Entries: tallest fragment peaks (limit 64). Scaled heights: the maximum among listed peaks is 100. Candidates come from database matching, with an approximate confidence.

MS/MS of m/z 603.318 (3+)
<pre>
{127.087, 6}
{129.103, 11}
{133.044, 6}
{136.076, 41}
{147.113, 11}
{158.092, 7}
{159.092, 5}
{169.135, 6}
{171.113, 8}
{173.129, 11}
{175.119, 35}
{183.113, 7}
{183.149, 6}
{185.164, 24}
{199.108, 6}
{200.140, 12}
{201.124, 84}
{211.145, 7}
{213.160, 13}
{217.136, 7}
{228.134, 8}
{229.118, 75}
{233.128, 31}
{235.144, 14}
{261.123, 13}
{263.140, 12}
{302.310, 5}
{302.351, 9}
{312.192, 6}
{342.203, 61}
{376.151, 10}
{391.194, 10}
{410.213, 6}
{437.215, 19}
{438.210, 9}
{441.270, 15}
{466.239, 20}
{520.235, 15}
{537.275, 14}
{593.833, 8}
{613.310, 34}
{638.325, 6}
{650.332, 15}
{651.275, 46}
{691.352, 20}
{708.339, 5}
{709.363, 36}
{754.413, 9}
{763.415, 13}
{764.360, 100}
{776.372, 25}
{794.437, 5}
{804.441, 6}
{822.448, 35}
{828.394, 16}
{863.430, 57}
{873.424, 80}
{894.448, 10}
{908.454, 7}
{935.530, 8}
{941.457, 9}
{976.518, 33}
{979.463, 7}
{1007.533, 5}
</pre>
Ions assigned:
136.076 → immonium Y
158.092 → y1-NH3
175.119 → y1
410.213 → a5
437.215 → y7²⁺
438.210 → b5
466.239 → y4
537.275 → b6
613.310 → y5
638.325 → b7
691.352 → b8-H2O
709.363 → b8
754.413 → y13²⁺
776.372 → y6
804.441 → b9-H2O
822.448 → b9
873.424 → y7
935.530 → b10
Interpretation: ASAAHVTAIIPYFGYAR
Probability correct: 90%
Chemical formula: C85H126N22O22
Calculated mass: 1806.9417 Da
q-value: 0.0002
Another precursor seems to contribute: TPLMLAAEFGR (2+, m/z 603.32): b2 199.108, b3 312.192, y7 763.415, y8 894.448, y9 1007.533

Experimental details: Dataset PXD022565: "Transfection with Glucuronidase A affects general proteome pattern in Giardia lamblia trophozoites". Organism(s): Giardia duodenalis assemblage B. The study tests how stable transfection with a plasmid expressing a foreign gene (E. coli glucuronidase A, GusA, with a puromycin resistance marker) changes the whole proteome of Giardia lamblia WBC6 trophozoites. Untransfected and GusA-transfected trophozoites were compared by label-free shotgun proteomics with three biological replicates each and three repeat injections. Sample conditions: strain: WBC6; material: trophozoites; genotype: wild type (untransfected); medium: modified TYI-S-33. The sample was digested using trypsin. The peptide ions were fragmented by HCD; the mass spectrometer was Q Exactive HF.